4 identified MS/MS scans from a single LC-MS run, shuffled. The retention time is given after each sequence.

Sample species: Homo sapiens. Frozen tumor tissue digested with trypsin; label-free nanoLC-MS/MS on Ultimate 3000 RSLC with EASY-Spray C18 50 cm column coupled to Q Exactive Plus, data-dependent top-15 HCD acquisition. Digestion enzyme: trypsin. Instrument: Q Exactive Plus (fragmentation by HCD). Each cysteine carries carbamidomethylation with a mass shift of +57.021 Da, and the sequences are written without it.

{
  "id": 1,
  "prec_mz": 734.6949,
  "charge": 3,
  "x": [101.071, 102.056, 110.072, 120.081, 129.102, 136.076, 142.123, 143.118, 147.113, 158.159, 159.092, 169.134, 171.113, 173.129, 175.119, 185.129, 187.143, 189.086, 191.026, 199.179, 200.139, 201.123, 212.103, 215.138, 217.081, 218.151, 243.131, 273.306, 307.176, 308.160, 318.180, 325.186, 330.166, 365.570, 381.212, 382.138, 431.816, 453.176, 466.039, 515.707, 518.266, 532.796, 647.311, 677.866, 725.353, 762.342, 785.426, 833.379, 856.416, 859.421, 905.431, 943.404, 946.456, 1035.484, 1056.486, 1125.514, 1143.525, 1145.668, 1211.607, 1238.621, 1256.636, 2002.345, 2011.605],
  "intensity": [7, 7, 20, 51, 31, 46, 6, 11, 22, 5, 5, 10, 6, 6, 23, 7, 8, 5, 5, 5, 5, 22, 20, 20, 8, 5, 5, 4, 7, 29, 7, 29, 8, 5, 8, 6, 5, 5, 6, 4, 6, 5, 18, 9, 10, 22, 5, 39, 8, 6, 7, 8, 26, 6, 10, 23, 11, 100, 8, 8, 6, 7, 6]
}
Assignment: ITDLEHFAESLIADEHYAK
How sure: firm
Not ruled out: none close
Interpreted peaks:
y1+	147.113
y2+	218.151
y3+	381.212
y4+	518.266
y5+	647.311
y6+	762.342
y7+	833.379
y8+	946.456
b2+	215.138
b3+	330.166
b7+	856.416
b9+	1056.486
b10+	1143.525
b11+	1256.636
y1-H2O+	129.102
y2-H2O+	200.139
y2-NH3+	201.123
b10-H2O+	1125.514
b11-H2O+	1238.621
a2+	187.143
int. IA	185.129
int. TD-CO	189.086
int. TD	217.081
int. LE	243.131
imm. E	102.056
imm. H	110.072
imm. F	120.081
imm. Y	136.076
Retention time: 162.6 min

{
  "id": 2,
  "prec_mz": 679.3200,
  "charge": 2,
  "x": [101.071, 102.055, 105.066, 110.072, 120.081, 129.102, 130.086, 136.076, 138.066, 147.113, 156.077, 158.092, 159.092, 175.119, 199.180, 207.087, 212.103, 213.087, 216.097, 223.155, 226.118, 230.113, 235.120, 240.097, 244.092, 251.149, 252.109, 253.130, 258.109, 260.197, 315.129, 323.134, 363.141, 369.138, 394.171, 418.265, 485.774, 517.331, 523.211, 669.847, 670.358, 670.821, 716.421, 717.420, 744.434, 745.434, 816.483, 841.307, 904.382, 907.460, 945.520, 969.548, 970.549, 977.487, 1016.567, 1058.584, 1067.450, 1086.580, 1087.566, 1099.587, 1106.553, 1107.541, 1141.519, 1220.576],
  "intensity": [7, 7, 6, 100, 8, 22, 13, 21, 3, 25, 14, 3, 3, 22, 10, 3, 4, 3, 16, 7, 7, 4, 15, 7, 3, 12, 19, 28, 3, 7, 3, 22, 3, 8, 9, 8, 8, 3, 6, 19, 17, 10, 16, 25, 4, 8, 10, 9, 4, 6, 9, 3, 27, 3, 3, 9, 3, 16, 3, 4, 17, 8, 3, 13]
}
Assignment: HNEMEEAVGTIK
How sure: good
Not ruled out: none close
Interpreted peaks:
y1+	147.113
y2+	260.197
y4+	418.265
y5+	517.331
y7+	717.420
y9+	977.487
y10+	1106.553
y11+	1220.576
b2+	252.109
b7+	841.307
y1-H2O+	129.102
y1-NH3+	130.086
b3-H2O+	363.141
precursor-NH3++	670.821
imm. E	102.055
imm. H	110.072
Retention time: 37.9 min

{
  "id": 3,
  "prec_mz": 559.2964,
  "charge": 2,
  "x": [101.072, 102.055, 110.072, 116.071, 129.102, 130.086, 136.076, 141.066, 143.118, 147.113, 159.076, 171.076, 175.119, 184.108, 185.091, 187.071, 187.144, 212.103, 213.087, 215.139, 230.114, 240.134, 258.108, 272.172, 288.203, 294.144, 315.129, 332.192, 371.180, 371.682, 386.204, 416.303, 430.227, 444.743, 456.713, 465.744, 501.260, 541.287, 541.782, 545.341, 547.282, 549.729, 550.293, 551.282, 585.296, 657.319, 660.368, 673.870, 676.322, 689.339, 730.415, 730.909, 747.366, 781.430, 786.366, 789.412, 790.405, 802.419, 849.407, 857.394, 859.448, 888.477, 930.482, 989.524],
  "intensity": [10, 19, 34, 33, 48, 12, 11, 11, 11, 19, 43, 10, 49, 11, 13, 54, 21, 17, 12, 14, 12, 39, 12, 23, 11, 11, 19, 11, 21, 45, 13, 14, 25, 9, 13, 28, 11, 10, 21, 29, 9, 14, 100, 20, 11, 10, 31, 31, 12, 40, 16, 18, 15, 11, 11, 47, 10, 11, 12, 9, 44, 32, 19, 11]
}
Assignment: QTVEDEKLR
How sure: firm
Not ruled out: none close
Interpreted peaks:
y1+	175.119
y2+	288.203
y4+	545.341
y5+	660.368
y6+	789.412
y7+	888.477
y7++	444.743
y8+	989.524
b2+	230.114
y6-H2O++	386.204
b2-H2O+	212.103
b2-NH3+	213.087
a1+	101.072
precursor-H2O++	550.293
imm. E	102.055
Retention time: 19.6 min

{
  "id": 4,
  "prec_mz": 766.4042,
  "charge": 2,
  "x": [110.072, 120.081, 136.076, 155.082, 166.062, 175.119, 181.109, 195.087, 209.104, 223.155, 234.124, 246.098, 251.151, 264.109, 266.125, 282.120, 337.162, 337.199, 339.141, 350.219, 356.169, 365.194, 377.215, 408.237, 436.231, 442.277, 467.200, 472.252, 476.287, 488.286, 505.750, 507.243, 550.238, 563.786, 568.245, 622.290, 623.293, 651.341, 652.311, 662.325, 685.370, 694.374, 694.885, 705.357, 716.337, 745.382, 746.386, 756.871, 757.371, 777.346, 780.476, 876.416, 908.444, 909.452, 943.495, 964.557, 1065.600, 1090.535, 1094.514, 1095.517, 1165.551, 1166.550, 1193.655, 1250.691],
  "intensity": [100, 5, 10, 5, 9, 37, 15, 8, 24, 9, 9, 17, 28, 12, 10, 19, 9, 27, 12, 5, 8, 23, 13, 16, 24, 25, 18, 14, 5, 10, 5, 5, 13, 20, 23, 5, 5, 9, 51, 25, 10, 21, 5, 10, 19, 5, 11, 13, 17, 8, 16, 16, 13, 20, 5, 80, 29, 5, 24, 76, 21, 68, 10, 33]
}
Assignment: GSHGQTPSPGALPLGR
How sure: firm
Not ruled out: none close
Interpreted peaks:
y1+	175.119
y4+	442.277
y8+	780.476
y10+	964.557
y11+	1065.600
y12+	1193.655
y13+	1250.691
y14++	694.374
b3+	282.120
b4+	339.141
b5+	467.200
b6+	568.245
b12+	1090.535
y14-H2O++	685.370
b3-H2O+	264.109
b6-H2O+	550.238
imm. H	110.072
Retention time: 40.3 min